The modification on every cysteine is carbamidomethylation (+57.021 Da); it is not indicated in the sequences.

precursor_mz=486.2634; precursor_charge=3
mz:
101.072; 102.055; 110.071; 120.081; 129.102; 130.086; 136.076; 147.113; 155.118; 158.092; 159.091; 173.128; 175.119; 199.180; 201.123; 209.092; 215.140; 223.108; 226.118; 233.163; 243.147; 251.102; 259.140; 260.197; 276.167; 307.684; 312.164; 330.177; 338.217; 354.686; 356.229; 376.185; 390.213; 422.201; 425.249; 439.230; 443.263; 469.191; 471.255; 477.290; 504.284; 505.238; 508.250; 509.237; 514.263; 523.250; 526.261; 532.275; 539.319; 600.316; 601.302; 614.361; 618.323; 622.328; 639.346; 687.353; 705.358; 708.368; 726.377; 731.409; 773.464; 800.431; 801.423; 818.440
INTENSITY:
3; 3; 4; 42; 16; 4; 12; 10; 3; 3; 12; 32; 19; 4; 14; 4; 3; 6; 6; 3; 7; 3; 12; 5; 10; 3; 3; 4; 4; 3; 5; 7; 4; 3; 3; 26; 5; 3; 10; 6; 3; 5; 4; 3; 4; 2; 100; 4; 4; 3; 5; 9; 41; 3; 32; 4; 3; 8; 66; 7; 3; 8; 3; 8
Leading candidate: NKIDFISLSYTR, probability 50% or NKIDFLSLSYTR, probability 50%
These differ only by I and L, which have the same mass.
Annotation, assuming the first: 120.081 imm(F), 136.076 imm(Y), 158.092 y(1)-NH3, 173.128 int(IS-CO), 175.119 y(1), 201.123 int(IS), 223.108 int(SY-CO), 226.118 b(2)-NH3, 243.147 b(2), 251.102 int(SY), 259.140 y(2)-NH3, 276.167 y(2), 338.217 b(3)-H2O, 354.686 y(6)-H2O++, 356.229 b(3), 376.185 int(IDF), 422.201 y(3)-NH3, 439.230 y(3), 443.263 a(4), 471.255 b(4), 504.284 int(KIDF), 508.250 y(4)-H2O, 509.237 y(4)-NH3, 526.261 y(4), 600.316 b(5)-H2O, 601.302 b(5)-NH3, 618.323 b(5), 639.346 y(5), 708.368 y(6)-H2O, 726.377 y(6), 731.409 b(6), 800.431 b(7)-H2O, 818.440 b(7)

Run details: Enzyme: trypsin. What were the spectra measured on? Q Exactive HF.